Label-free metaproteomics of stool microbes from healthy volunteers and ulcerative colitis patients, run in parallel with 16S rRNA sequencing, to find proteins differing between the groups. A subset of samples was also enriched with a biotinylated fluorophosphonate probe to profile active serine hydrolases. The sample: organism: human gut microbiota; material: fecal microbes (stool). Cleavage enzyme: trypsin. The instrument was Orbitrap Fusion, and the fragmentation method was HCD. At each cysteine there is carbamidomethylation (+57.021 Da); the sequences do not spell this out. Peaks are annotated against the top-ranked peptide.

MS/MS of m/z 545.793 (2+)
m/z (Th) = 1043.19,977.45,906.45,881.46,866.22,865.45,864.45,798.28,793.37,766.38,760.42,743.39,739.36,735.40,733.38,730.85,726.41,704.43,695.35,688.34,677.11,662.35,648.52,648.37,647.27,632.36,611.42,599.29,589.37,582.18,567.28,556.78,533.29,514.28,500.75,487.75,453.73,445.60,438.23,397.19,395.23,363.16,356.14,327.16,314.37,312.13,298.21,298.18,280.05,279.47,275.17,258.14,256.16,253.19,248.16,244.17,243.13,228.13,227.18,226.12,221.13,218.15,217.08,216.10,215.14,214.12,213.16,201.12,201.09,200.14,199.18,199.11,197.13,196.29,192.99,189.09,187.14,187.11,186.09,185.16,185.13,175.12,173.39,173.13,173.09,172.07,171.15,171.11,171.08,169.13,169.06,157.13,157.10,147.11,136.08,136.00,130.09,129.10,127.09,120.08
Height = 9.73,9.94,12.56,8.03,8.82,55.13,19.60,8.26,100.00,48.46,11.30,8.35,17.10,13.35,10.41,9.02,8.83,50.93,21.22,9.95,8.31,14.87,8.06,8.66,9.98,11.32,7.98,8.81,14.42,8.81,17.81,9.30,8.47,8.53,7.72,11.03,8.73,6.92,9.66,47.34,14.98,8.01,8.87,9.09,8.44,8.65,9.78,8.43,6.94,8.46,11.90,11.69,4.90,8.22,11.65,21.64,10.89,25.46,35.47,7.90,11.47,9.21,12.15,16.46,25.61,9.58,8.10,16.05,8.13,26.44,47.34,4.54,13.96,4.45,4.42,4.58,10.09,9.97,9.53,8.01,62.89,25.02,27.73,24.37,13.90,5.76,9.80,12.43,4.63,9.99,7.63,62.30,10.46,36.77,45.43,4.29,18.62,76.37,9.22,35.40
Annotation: [(793.37, "y6+"), (129.10, "y1-H2O+"), (185.13, "b2+"), (157.13, "a2+"), (397.19, "y6++"), (136.08, "imm(Y)"), (147.11, "y1+"), (130.09, "y1-NH3+"), (567.28, "y4+"), (906.45, "y7+"), (275.17, "y2+"), (258.14, "y2-NH3+"), (647.27, "int(PEEYQ)"), (298.21, "b3+"), (438.23, "y3+"), (356.14, "int(PEE)"), (453.73, "y7++")]
Putative peptide: ALLPEEYQK
P(correct): 99%
Explained intensity: 33%
Measured neutral mass: 1089.571 Da
Stretches of unproven order: A1-L2, P4-E5